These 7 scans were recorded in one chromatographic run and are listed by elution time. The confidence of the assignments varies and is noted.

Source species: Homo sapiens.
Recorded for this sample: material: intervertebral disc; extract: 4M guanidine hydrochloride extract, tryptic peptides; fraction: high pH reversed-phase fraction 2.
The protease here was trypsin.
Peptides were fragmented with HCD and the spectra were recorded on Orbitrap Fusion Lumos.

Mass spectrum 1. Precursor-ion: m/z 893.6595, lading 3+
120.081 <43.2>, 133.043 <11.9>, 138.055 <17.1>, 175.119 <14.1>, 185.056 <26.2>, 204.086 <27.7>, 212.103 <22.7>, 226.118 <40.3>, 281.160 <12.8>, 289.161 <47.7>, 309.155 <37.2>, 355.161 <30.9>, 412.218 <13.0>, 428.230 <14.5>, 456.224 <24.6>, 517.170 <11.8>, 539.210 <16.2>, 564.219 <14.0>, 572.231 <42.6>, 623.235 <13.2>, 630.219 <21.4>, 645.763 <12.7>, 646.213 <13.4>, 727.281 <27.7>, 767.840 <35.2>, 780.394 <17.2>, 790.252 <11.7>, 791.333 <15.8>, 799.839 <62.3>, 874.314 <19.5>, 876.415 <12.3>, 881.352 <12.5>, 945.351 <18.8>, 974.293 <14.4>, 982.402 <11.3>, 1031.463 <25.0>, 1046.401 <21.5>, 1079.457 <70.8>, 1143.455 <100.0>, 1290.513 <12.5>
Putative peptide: DC(+57.02)P(+15.99)QEC(+57.02)DC(+57.02)PPNFPTAM(+15.99)YC(+57.02)DNR
Confidence: 70%
Competing matches: none close
Assigned peaks:
120.08 immonium F
133.04 immonium C(cam)
175.12 y1
212.10 int. PN
289.16 y2
309.16 int. PPN
456.22 int. PPNF
517.17 b4
564.22 y4
572.23 y9^2+
645.76 y10^2+
646.21 b5
727.28 y5
767.84 y13-CH4SO^2+
791.33 y13-NH3^2+
799.84 y13^2+
874.31 y6
881.35 y7-CH4SO
945.35 y7
982.40 y8-CH4SO
1046.40 y8
1079.46 y9-CH4SO
1143.46 y9
1290.51 y10

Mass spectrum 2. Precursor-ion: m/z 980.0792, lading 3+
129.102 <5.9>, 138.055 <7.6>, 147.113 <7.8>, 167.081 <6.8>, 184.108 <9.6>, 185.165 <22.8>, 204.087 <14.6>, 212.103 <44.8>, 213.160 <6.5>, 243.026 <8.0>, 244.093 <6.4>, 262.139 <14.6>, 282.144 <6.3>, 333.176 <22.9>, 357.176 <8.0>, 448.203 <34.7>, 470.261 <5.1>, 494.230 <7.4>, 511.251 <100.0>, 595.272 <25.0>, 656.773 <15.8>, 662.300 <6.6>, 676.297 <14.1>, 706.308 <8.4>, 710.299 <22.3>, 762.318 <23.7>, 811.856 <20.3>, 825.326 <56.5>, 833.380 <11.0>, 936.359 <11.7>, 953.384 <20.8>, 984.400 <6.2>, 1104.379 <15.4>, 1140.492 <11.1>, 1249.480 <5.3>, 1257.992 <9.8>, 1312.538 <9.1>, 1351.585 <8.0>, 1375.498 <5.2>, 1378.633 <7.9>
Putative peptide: LVPNPGQEDADRDGVGDVC(+47.98)QDDFDADK
Confidence: 40%
Competing matches: none close
Assigned peaks:
129.10 y1-H2O
147.11 y1
184.11 int. PN-CO
185.17 a2
212.10 int. PN
213.16 b2
244.09 int. QD
262.14 y2
333.18 y3
448.20 y4
595.27 y5
710.30 y6
825.33 y7
936.36 y8-NH3
953.38 y8
1104.38 y9
1249.48 y23-NH3^2+
1257.99 y23^2+
1375.50 y12

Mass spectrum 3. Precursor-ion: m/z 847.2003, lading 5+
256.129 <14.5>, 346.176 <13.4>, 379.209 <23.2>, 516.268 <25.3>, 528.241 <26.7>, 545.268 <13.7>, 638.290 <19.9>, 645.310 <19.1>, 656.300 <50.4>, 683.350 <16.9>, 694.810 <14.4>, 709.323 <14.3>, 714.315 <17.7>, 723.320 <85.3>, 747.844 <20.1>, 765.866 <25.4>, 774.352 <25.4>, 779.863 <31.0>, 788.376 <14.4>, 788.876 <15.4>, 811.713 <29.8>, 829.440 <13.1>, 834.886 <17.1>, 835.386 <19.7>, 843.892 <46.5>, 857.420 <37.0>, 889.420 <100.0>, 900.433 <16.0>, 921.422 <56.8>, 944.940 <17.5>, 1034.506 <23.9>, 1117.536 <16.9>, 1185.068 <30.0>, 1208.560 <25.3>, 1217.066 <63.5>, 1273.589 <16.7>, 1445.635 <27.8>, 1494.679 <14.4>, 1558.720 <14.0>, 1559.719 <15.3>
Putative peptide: TPFVTHPGYDTGN(+0.98)GIQLPGTSGQQPSVGQQM(+15.99)IFEEHGFR
Confidence: 80%
Competing matches: none close
Assigned peaks:
256.13 int. PGT
346.18 b3
379.21 y3
516.27 y4
528.24 int. PGTSGQ
645.31 y5
683.35 b6
694.81 b13^2+
714.32 b14-H2O^2+
723.32 b14^2+
747.84 y12^2+
774.35 y6
779.86 b15^2+
788.38 y13-H2O^2+
788.88 y13-H2O^2+ 13C
811.71 y22^3+
834.89 b16-H2O^2+
835.39 b16-NH3^2+
843.89 b16^2+
857.42 y15-CH4SO^2+
889.42 y15^2+
900.43 b17^2+
921.42 y7
944.94 y16-NH3^2+
1034.51 y8
1117.54 y9-CH4SO
1185.07 y22-CH4SO^2+
1208.56 y22-NH3^2+
1217.07 y22^2+
1273.59 b12
1445.64 b14
1494.68 y12
1558.72 b15
1559.72 b15 13C

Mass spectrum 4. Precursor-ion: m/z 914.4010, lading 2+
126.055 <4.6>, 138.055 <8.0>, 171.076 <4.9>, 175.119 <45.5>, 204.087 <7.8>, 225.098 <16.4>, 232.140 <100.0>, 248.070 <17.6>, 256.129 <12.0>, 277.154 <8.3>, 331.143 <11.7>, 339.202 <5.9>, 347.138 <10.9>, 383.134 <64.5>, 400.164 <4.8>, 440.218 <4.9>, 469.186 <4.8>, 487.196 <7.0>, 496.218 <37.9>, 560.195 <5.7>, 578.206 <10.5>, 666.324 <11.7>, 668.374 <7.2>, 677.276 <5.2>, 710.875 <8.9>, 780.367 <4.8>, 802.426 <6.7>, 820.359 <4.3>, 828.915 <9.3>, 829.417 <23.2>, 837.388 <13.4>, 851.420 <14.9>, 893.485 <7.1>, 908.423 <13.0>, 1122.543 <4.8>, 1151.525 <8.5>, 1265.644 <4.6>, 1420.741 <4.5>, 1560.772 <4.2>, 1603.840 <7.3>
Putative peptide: SC(+57.02)VC(+57.02)AVGWAGNGILC(+47.98)GR
Confidence: 90%
Competing matches: none close
Chemical formula: C73H118N24O25S3; Explained intensity: 66%; Order not shown by the fragments: S1-C2, C4-A5, G7-W8, G12-I13
Assigned peaks:
175.12 y1
232.14 y2
248.07 b2
331.14 int. VC(+57.02)A
347.14 b3
383.13 y3
496.22 y4
560.20 b5-H2O
578.21 b5
666.32 y6
677.28 b6
780.37 y7
820.36 y8-NH3
837.39 y8
908.42 y9
1151.53 y11

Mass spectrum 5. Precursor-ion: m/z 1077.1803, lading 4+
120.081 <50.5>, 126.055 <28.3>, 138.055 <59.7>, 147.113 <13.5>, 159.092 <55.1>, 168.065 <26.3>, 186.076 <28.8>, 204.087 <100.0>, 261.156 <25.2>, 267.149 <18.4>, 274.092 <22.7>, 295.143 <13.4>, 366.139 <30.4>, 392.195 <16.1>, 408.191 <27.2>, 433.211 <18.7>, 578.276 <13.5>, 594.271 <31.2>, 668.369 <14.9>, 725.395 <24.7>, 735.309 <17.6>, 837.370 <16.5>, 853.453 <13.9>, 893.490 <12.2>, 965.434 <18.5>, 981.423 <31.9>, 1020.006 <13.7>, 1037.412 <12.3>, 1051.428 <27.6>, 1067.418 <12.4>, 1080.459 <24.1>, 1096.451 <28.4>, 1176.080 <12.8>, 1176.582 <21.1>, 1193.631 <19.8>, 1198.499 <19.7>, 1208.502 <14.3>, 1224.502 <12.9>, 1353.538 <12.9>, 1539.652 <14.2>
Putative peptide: FFTSHN(+0.98)GMQFSTWDNDNDKFEGNC(+57.02)AEQDGSGWWM(+15.99)NK at M+1
Confidence: 75%
Competing matches: none close
Assigned peaks:
120.08 immonium F
147.11 y1
159.09 immonium W
261.16 y2
267.15 a2
295.14 b2
408.19 y3
594.27 y4
735.31 b6
837.37 y6
981.42 y8
1051.43 b9
1096.45 y9
1198.50 b10
1224.50 y10

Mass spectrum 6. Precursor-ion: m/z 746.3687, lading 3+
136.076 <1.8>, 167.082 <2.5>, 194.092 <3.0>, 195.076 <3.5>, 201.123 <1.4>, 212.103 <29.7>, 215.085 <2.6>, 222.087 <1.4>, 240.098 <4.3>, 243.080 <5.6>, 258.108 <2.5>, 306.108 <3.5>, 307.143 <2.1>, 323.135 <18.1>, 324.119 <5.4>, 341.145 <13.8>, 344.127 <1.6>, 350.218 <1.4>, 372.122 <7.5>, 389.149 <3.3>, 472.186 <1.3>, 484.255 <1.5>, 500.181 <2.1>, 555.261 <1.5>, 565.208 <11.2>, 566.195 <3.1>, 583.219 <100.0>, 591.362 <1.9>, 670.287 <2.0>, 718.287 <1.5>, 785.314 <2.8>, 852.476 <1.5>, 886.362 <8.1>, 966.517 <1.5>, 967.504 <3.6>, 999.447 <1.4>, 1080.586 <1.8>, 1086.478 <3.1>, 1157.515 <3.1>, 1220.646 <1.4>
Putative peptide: VIHLQFNN(+0.98)IASITDDTFC(+57.02)K
Confidence: 85%
Competing matches: none close
Chemical formula: C99H153N25O32S; Explained intensity: 14%; Order not shown by the fragments: V1-H3, L4-Q5, F6-N7, T16-F17, C18-K19
Assigned peaks:
307.14 y2
350.22 b3
484.26 b8^2+
555.26 y4
591.36 b5
670.29 y5
785.31 y6
852.48 b7
886.36 y7
967.50 b8
999.45 y8
1080.59 b9
1086.48 y9
1157.52 y10
1220.65 b11-H2O

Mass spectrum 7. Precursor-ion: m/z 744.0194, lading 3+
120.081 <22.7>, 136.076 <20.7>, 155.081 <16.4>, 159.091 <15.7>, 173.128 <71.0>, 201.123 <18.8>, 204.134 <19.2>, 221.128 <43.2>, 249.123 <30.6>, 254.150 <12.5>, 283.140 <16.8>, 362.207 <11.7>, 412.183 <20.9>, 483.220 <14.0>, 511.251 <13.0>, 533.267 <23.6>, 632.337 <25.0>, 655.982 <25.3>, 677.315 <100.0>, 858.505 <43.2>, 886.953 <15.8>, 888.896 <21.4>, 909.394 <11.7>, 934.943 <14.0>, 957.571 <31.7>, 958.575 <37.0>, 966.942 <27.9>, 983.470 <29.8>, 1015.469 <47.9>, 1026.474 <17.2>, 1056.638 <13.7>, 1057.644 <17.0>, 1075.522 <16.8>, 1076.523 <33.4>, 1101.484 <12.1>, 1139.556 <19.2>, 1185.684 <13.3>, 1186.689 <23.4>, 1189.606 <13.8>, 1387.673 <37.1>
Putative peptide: SLPGVNDFWLGINDM(+15.99)VTEGK with a sodium ion in place of a proton (+21.982 Da) (unlocalised)
Confidence: 40%
Competing matches: none close
Assigned peaks:
120.08 immonium F
159.09 immonium W
173.13 a2
201.12 b2
204.13 y2
254.15 int. PGV
483.22 int. PGVND
677.32 y18^3+
888.90 y15^2+
934.94 y17-CH4SO^2+
966.94 y17^2+
983.47 y18-CH4SO^2+
1015.47 y18^2+
1101.48 y10